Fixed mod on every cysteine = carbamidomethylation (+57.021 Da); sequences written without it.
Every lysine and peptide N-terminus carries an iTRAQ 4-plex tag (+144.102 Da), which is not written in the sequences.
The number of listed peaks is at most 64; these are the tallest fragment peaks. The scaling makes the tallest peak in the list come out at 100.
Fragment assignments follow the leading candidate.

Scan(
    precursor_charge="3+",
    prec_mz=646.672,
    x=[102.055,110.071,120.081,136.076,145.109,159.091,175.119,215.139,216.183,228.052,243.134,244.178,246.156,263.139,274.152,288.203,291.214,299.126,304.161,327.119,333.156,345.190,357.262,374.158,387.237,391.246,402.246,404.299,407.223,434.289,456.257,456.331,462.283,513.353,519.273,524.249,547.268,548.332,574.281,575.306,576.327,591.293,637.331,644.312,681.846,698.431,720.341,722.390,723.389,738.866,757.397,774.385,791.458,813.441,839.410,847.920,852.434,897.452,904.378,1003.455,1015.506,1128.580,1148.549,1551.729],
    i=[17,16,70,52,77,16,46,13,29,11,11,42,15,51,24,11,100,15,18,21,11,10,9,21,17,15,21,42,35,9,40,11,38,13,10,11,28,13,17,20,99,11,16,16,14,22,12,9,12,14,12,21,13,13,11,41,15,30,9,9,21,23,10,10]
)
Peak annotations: 291.214: y1; 404.299: y2; 791.458: y6; 1015.506: y8; 1128.580: y9; 681.846: y11 2+; 738.866: y12 2+; 774.385: y13 2+; 847.920: y14 2+; 244.178: b1; 391.246: b2; 462.283: b3; 576.327: b4; 274.152: y3-NH3 2+; 839.410: y14-NH3 2+; 216.183: a1; 434.289: a3; 548.332: a4; 333.156: internal FAN; 120.081: immonium F; 136.076: immonium Y; 145.109: intact tag
Peptide: VFANAYLSDLGGCIK and a sodium ion in place of a proton (+21.982 Da), position not fixed by the fragments - 90%
Source protein: Aldehyde dehydrogenase 1A1 (Aldh1a1, P24549)
Observed mass: 1936.994 Da

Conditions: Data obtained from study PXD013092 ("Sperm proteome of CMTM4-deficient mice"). The sample originates from Mus musculus. The proteins were cleaved with trypsin. Instrument | Q Exactive.